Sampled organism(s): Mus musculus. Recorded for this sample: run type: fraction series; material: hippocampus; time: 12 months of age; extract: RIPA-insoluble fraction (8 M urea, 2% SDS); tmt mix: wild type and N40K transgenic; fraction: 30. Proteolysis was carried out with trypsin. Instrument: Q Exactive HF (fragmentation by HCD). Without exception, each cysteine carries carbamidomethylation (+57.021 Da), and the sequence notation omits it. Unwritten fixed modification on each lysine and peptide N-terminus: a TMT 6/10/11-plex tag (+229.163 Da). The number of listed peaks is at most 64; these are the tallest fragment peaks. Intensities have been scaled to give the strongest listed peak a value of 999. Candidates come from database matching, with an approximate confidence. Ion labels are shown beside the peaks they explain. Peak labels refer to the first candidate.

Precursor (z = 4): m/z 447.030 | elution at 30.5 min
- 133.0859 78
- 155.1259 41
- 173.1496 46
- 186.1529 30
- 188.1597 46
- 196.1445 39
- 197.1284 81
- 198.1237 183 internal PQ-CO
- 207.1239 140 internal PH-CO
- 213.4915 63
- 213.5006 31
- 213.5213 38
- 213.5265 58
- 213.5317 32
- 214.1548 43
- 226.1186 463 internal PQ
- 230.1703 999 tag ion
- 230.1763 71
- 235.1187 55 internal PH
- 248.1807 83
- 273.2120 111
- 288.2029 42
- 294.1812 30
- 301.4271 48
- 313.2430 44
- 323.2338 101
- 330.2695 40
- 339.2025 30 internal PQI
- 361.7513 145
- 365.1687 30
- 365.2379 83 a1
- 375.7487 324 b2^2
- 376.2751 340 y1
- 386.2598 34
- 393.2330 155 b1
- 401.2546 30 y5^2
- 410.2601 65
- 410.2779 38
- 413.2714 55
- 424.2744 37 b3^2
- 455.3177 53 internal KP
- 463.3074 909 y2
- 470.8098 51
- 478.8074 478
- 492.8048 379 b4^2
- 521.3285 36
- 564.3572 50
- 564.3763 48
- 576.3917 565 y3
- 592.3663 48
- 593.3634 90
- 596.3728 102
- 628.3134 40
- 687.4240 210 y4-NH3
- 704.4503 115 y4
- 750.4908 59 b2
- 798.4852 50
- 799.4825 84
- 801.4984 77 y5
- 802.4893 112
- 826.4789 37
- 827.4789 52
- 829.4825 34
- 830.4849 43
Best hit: YKPHPQISK (prob. 99%)
Modifications: only the fixed ones; Calculated mass: 1784.0917 Da; Intensity explained: 64%; Bond coverage: 8 of 8; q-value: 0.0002; Protein: Phosphatidylinositol-3-phosphatase SAC1 (Sacm1l, Q9EP69); Residues the ladder does not order: none